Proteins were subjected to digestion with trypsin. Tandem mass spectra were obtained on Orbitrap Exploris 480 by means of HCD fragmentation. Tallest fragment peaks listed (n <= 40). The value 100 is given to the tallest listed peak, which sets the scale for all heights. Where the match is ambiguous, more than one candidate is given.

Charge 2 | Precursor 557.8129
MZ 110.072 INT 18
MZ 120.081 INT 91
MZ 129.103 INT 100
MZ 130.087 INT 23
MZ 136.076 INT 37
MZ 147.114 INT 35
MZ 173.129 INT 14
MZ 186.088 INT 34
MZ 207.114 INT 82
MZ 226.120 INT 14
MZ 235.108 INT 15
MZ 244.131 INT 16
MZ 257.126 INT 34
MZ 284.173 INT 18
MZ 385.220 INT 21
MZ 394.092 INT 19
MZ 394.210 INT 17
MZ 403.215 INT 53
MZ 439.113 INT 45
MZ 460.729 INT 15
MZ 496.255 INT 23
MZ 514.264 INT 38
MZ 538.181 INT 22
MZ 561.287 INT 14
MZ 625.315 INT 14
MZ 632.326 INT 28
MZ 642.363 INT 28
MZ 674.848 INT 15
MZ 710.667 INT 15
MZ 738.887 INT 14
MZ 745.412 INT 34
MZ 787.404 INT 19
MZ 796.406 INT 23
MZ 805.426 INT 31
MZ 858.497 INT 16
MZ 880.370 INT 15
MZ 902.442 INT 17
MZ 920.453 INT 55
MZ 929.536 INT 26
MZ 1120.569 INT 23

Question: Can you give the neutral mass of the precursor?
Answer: Neutral mass: 1113.611 Da; formula: (m/z − 1.00728) × 2.

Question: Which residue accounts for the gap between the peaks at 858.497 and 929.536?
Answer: The two peaks differ by 71.039; this matches alanine (A), residue mass 71.037.

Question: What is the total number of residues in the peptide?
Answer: Peptide length = 11 residues.

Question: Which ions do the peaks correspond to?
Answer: 129.103 y1-H2O+; 130.087 y1-NH3+; 147.114 y1+; 186.088 b2+; 257.126 b3+; 561.287 y5+; 632.326 y6+; 745.412 y7+; 858.497 y8+; 929.536 y9+

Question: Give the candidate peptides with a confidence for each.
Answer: GQAIIAEIDGK (0.99)

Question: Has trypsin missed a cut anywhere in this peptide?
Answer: It has none.

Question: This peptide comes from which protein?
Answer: DNA-directed RNA polymerase subunit beta' (rpoC, A0A8S0WLQ8), residues 933 to 943.

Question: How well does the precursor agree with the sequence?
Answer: The error is +7.4 ppm, given a calculated m/z of 557.8088.